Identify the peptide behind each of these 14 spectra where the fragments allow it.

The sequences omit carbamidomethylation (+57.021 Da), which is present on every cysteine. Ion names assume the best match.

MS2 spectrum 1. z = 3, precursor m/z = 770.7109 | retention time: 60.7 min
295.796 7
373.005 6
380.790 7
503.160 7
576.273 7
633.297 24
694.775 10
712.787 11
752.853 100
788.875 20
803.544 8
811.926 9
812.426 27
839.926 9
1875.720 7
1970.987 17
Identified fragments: none
Candidate: not identified

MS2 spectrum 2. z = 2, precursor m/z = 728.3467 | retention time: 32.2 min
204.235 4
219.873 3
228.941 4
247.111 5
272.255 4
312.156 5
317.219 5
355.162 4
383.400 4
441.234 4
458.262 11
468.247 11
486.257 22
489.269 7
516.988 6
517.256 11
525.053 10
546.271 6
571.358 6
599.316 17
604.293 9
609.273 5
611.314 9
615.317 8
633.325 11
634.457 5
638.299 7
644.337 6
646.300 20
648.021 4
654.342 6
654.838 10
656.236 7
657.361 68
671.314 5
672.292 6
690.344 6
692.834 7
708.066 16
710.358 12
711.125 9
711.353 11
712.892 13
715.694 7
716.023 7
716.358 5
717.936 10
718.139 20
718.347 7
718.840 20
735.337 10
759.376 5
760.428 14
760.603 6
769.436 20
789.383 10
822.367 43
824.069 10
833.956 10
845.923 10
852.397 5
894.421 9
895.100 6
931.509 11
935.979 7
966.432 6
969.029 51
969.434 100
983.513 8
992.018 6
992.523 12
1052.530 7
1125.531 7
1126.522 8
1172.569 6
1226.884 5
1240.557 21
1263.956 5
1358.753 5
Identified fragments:
m/z 489.27: y4
m/z 604.29: y5
m/z 638.30: y11-NH3^2+
m/z 789.38: y7
m/z 852.40: b7
Candidate: YFIDQNADVSQR [doubtful, 35%]; alternatively something else [leaning, 65%]

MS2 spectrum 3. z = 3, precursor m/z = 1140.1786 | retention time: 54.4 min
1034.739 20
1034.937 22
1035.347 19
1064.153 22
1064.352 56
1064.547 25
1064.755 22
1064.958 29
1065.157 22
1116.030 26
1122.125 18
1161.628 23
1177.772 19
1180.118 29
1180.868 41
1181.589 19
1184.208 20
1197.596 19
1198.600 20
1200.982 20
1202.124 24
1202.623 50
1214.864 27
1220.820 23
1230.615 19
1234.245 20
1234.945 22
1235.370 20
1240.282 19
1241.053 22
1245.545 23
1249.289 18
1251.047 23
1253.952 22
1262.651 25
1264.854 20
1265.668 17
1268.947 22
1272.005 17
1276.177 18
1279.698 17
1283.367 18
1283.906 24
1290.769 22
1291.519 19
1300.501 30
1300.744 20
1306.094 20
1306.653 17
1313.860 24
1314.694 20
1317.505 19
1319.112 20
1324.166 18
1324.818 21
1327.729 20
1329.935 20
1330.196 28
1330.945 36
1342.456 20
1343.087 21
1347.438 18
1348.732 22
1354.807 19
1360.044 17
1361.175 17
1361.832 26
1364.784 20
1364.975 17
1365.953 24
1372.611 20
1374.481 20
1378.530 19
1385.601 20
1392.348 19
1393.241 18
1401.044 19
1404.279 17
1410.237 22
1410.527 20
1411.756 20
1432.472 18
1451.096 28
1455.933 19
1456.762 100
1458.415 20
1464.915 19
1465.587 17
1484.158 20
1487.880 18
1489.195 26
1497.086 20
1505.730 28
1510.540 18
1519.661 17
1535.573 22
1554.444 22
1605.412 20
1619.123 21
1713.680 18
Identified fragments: none
Candidate: no reliable match

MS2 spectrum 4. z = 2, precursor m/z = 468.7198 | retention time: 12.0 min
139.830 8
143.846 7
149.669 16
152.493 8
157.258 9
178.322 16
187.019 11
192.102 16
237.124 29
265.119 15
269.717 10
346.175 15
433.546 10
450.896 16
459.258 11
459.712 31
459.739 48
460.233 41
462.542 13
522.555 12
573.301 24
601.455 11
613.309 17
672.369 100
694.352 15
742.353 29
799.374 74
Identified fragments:
m/z 459.71: p-H2O^2+
m/z 613.31: y4
m/z 742.35: y5
m/z 799.37: y6
Candidate: HGEQYFR [leaning, 75%]; alternatively something else [doubtful, 25%]

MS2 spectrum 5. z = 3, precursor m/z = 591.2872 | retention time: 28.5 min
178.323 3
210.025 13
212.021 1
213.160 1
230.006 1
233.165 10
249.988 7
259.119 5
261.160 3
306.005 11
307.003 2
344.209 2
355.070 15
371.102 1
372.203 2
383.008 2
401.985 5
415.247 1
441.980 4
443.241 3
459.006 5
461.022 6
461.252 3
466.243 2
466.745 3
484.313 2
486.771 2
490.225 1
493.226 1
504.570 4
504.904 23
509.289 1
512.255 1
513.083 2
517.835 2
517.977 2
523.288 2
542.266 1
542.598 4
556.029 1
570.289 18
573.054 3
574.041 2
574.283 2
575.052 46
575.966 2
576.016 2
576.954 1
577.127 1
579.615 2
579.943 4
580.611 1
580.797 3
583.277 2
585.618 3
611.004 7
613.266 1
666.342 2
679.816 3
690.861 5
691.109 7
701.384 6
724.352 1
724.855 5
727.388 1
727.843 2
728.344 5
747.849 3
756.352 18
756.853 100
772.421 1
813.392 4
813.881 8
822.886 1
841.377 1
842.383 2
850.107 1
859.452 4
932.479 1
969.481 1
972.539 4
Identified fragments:
m/z 233.17: a2
m/z 261.16: b2
m/z 466.24: b8^2+
m/z 504.57: y13^3+
m/z 542.27: y14^3+
m/z 585.62: p-NH3^3+
m/z 613.27: y5
m/z 724.35: y13-CH4SO^2+
m/z 727.84: y12^2+
m/z 756.35: y13^2+
m/z 841.38: y7
Candidate: FIGPHLEHLDM[+15.9949]FGDK [fairly confident, 90%]

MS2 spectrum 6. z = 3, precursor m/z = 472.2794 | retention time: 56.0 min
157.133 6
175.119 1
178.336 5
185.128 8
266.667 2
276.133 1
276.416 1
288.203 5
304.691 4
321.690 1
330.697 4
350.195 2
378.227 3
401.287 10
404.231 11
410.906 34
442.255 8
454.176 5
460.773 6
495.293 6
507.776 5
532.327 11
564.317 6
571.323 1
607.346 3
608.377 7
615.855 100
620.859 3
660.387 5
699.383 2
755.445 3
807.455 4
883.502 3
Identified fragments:
m/z 157.13: a2
m/z 175.12: y1
m/z 185.13: b2
m/z 266.67: y4^2+
m/z 276.13: FQ internal
m/z 288.20: y2
m/z 330.70: y5^2+
m/z 401.29: y3
m/z 404.23: y6^2+
m/z 410.91: y10^3+
m/z 460.77: y7^2+
m/z 495.29: b5
m/z 532.33: y4
m/z 571.32: PNVLF internal
m/z 607.35: y10-NH3^2+
m/z 608.38: b6
m/z 615.86: y10^2+
m/z 660.39: y5
m/z 699.38: PNVLFQ internal
m/z 755.45: b7
m/z 807.46: y6
m/z 883.50: b8
Candidate: AIPNVLFQMLLR [confident, 99%]

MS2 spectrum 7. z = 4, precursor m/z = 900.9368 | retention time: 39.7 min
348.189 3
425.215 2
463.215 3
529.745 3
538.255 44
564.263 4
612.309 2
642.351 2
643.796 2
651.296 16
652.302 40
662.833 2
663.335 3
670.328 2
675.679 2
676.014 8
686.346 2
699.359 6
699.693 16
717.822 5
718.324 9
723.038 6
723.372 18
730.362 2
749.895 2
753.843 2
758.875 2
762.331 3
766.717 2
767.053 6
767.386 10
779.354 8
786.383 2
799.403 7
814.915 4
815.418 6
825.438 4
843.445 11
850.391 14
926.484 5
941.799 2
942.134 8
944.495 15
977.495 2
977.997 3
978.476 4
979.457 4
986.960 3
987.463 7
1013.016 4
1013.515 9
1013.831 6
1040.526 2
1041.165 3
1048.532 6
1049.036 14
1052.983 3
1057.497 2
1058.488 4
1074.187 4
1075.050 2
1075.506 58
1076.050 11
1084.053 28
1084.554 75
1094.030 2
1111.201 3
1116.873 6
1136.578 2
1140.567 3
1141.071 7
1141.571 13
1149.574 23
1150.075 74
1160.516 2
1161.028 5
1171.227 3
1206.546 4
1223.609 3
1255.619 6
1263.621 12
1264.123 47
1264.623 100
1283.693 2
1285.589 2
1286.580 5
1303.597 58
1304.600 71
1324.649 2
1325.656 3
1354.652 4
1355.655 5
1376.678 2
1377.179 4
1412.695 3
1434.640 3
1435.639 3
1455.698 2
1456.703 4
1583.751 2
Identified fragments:
m/z 348.19: y3
m/z 425.22: PQAQ internal
m/z 463.22: y4
m/z 529.75: y10-NH3^2+
m/z 538.26: y10^2+
m/z 564.26: y5
m/z 651.30: y6
m/z 652.30: y12^2+
m/z 717.82: y13^2+
m/z 730.36: b6
m/z 762.33: y7-NH3
m/z 779.35: y7
m/z 814.92: b14^2+
m/z 815.42: b14^2+ isotope
m/z 825.44: b7-H2O
m/z 843.45: b7
m/z 850.39: y8
m/z 926.48: b8-H2O
m/z 944.50: b8
m/z 977.50: b17^2+
m/z 978.00: b17^2+ isotope
m/z 986.96: y19^2+
m/z 1013.02: b18^2+
m/z 1013.52: b18^2+ isotope
m/z 1048.53: b19^2+
m/z 1057.50: y10-H2O
m/z 1075.05: b20-H2O^2+
m/z 1075.51: y10
m/z 1084.05: b20^2+
m/z 1140.57: b21-H2O^2+
m/z 1141.07: b21-H2O^2+ isotope
m/z 1141.57: b21-H2O^2+ 2nd isotope
m/z 1149.57: b21^2+
m/z 1206.55: y11
m/z 1263.62: b23^2+
m/z 1285.59: y12-H2O
m/z 1286.58: y12-NH3
m/z 1303.60: y12
m/z 1304.60: y12 isotope
m/z 1434.64: y13
m/z 1435.64: y13 isotope
Candidate: EKETEIITPQISQMPVEAAAMPMPQAQSTDSNK [confident, 99%]

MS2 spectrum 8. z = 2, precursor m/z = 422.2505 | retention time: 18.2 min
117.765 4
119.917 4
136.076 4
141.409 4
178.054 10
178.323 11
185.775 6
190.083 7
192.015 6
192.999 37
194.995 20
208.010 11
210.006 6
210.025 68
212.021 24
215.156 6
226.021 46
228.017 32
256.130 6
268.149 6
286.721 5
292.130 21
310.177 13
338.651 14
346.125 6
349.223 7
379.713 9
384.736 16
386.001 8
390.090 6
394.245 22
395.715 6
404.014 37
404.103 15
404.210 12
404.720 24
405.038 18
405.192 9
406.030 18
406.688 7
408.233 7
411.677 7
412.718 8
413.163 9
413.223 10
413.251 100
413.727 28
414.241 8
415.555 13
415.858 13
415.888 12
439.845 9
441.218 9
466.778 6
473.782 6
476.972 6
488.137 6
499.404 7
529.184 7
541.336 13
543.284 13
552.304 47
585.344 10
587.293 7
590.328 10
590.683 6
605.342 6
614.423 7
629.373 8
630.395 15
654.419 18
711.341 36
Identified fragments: none
Candidate: no reliable match

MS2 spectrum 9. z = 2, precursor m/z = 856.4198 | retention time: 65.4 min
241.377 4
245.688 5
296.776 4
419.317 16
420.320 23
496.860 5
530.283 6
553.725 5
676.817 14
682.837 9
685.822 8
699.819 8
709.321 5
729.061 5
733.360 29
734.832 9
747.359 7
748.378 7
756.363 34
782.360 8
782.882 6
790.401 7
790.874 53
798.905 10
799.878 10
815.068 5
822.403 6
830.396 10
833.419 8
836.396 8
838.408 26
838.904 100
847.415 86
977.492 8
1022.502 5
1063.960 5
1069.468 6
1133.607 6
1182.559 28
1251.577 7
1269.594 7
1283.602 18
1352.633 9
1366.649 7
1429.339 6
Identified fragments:
m/z 530.28: b5
m/z 833.42: y7
m/z 847.42: p-H2O^2+
m/z 1182.56: y10
m/z 1283.60: y11
Candidate: VSKNTSDFVDLMNNK [tentative, 55%]; alternatively something else [tentative, 45%]

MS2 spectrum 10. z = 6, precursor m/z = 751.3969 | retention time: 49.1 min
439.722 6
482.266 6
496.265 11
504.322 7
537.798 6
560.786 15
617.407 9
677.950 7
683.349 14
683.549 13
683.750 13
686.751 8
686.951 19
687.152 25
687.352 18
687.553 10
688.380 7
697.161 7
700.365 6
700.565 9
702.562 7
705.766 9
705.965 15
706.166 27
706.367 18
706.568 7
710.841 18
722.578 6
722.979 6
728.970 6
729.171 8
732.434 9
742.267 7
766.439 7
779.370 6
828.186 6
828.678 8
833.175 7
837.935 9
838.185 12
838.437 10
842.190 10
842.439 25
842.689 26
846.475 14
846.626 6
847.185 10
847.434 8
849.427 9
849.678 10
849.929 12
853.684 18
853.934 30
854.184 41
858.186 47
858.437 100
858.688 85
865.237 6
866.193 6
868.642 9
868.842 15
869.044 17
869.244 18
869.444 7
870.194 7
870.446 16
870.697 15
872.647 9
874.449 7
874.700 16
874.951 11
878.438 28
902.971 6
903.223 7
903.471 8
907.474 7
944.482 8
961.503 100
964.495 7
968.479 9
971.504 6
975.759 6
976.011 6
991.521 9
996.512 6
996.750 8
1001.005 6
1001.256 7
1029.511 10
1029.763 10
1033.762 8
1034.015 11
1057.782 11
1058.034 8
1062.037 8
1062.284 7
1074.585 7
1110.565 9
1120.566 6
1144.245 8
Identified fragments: none
Candidate: no peptide assigned

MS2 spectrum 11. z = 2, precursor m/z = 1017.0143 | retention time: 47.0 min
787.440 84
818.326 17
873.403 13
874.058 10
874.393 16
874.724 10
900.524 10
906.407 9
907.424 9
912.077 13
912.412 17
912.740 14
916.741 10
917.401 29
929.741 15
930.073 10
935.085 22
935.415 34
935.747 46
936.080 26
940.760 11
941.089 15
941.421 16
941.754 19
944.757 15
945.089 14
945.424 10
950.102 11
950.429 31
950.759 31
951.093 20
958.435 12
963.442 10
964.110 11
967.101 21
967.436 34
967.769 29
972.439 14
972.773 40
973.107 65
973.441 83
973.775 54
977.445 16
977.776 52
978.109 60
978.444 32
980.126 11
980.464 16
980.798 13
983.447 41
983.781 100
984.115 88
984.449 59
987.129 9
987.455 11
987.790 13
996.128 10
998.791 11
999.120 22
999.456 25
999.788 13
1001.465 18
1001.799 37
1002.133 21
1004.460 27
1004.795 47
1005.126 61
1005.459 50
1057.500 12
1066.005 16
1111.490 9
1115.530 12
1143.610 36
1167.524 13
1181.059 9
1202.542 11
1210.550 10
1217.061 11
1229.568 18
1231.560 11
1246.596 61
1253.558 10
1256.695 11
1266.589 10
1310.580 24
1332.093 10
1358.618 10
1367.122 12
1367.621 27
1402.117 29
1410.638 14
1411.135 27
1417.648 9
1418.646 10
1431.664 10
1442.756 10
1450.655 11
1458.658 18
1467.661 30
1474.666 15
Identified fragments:
m/z 787.44: y7
m/z 873.40: b8-NH3
m/z 900.52: y8
m/z 1001.47: b9-H2O
m/z 1143.61: y10
m/z 1229.57: b11-NH3
m/z 1246.60: b11
m/z 1256.70: y11
m/z 1442.76: y13
Candidate: VVDNYDAIENIPGELIMK [leaning, 65%]; alternatively something else [doubtful, 35%]

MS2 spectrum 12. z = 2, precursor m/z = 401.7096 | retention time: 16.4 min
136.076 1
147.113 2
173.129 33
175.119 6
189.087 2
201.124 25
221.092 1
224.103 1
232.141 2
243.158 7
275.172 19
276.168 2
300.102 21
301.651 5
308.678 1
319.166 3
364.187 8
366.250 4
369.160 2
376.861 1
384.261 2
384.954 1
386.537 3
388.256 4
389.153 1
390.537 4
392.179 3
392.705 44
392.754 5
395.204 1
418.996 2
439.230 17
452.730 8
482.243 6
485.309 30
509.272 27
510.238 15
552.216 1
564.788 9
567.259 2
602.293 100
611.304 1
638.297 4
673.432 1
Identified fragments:
m/z 147.11: y1
m/z 201.12: y2-NH3
m/z 243.16: y5^2+
m/z 275.17: y3
m/z 300.10: b3-H2O
m/z 308.68: y6^2+
m/z 388.26: y4
m/z 392.71: p-H2O^2+
m/z 485.31: y5
m/z 510.24: b5-H2O
m/z 567.26: b6-H2O
m/z 638.30: b7-H2O
Candidate: EGMPIGAK [fairly confident, 90%]

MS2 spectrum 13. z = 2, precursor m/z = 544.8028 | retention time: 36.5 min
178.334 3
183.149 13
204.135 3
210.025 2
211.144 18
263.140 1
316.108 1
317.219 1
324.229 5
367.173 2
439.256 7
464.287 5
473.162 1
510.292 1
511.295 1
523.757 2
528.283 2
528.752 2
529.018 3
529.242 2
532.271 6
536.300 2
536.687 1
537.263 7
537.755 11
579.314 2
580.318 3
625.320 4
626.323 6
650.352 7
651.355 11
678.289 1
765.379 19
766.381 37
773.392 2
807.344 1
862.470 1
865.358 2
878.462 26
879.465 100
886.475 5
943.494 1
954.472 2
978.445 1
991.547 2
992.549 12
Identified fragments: none
Candidate: none found

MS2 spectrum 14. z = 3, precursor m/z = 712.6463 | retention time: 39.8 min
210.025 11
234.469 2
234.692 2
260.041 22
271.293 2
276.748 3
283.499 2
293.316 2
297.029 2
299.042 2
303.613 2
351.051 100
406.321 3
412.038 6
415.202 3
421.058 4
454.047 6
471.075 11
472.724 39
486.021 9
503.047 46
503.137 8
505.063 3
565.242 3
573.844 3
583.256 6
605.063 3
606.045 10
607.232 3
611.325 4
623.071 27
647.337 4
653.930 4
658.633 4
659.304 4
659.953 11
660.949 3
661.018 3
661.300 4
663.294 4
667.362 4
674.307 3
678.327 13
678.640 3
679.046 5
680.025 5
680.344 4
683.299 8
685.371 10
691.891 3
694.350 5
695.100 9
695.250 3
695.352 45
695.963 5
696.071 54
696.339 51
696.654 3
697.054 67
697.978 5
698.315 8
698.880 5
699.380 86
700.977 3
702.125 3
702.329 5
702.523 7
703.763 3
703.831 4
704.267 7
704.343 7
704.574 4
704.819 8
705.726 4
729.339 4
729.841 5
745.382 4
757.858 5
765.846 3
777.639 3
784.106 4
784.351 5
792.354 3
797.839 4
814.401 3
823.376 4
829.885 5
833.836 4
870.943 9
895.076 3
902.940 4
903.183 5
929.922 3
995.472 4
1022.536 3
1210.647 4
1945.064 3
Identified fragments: none
Candidate: unknown

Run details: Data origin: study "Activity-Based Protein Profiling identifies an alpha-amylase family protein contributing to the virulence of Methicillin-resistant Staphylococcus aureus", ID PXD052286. Biological source: Staphylococcus aureus. Live cells labelled with biotinylated probes (2 µM) or DMSO, lysed in RIPA, streptavidin enrichment, on-bead trypsin digestion, C18 cleanup; nanoLC C18 60 min gradient, Orbitrap Exploris 480 DDA Top20; Proteome Discoverer 2.5. Conditions of this sample: strain: USA300 JE2; material: cells; medium: tryptic soy agar with 100 mM MgCl2; time: 24 h growth; extract: streptavidin enrichment of probe-labelled proteins. Cleavage enzyme: trypsin. Fragmented using CID.